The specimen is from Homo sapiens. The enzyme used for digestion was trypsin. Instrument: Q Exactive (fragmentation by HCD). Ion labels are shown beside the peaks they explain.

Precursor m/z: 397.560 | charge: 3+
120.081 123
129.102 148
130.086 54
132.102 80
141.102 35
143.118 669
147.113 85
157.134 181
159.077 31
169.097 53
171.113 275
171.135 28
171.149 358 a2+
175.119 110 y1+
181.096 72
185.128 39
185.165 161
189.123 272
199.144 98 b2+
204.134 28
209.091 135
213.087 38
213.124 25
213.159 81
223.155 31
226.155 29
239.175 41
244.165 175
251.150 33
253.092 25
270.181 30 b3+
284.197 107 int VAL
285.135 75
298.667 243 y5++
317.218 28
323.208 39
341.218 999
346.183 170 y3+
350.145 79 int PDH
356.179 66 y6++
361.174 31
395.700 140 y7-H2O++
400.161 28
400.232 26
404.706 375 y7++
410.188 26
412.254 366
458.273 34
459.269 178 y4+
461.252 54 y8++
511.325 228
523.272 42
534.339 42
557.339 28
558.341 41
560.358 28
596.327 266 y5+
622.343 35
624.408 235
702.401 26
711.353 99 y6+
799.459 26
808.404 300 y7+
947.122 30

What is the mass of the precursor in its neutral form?
1189.658 Da, calculated as (m/z − 1.00728) × 3.

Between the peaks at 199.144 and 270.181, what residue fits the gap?
The step is 71.037; alanine (A) has residue mass 71.037 and matches it.

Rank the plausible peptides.
VVALPDHLGNR - near certain